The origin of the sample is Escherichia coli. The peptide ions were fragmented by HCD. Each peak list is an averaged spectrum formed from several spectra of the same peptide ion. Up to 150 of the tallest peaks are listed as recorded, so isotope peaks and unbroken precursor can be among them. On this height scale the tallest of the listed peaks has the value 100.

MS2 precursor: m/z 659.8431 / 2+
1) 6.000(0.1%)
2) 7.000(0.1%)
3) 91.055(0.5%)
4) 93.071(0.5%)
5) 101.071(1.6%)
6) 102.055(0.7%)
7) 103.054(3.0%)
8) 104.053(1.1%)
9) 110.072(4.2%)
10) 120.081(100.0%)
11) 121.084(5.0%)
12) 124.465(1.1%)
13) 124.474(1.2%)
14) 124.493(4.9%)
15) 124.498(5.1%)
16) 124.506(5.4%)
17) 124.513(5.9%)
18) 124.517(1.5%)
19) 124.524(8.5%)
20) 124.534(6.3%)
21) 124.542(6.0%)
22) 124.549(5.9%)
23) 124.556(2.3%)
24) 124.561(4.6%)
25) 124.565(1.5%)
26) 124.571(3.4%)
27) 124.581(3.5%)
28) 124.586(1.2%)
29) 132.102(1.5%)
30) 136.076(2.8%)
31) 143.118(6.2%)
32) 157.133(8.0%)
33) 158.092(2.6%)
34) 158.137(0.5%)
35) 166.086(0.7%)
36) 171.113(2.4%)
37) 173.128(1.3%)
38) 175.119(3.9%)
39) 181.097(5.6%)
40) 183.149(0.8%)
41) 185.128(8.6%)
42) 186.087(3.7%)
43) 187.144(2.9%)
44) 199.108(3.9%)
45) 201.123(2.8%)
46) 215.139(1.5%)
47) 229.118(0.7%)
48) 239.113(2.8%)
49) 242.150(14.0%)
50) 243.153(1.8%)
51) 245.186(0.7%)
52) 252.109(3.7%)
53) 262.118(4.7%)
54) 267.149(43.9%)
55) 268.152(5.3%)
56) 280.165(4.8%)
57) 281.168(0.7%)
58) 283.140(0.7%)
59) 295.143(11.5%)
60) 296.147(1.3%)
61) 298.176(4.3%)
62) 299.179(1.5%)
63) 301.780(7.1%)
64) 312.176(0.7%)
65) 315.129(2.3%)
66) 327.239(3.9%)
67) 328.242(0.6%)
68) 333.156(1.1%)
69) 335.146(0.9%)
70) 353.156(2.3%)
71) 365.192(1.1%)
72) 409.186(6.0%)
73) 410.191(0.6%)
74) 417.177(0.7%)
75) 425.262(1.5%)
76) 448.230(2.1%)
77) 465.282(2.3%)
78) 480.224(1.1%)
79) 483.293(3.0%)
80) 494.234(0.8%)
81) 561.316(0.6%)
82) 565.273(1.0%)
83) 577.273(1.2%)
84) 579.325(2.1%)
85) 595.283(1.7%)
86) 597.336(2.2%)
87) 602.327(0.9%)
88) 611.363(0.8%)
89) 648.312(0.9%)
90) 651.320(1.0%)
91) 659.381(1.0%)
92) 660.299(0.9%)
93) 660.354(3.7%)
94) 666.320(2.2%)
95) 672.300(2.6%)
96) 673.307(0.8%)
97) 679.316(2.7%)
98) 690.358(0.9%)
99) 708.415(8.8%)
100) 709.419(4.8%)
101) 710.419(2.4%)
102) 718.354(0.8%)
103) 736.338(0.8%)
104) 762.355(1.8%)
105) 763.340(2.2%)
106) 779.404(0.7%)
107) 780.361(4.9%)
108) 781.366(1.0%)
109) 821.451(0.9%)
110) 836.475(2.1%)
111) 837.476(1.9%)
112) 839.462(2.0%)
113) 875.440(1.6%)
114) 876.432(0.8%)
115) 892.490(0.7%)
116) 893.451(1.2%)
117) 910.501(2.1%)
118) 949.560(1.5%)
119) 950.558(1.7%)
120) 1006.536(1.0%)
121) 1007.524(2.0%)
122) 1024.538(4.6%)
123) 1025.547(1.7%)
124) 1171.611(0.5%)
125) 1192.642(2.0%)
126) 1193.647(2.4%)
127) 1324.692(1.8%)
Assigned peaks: 102.055 Imm-E, 110.072 Imm-H, 120.081 Imm-F, 121.084 Imm-F 13C, 132.102 y1, 158.092 int NA-CO, 186.087 int NA, 187.144 int TI-CO, 215.139 int TI, 239.113 int HT, 245.186 y2, 252.109 int NH, 262.118 int FN, 267.149 a2, 268.152 a2 13C, 295.143 b2, 296.147 b2 13C, 315.129 int NAE, 333.156 int FNA, 335.146 int NHT-H2O, 353.156 int NHT, 365.192 int INH, 409.186 b3, 410.191 b3 13C, 465.282 y4-H2O, 480.224 b4, 483.293 y4, 494.234 int EINH, 579.325 y5-H2O, 597.336 y5, 821.451 y7-H2O, 839.462 y7, 892.490 y8-H2O, 910.501 y8, 1006.536 y9-H2O, 1007.524 y9-NH3, 1024.538 y9, 1025.547 y9 13C, 1171.611 y10
Rank 1: FFNAEINHTIL
Assignment confidence: firm, 99%
Modified residues: none
Formula: C62H91N15O17
Theoretical neutral mass: 1317.6717 Da
Matched intensity: 50%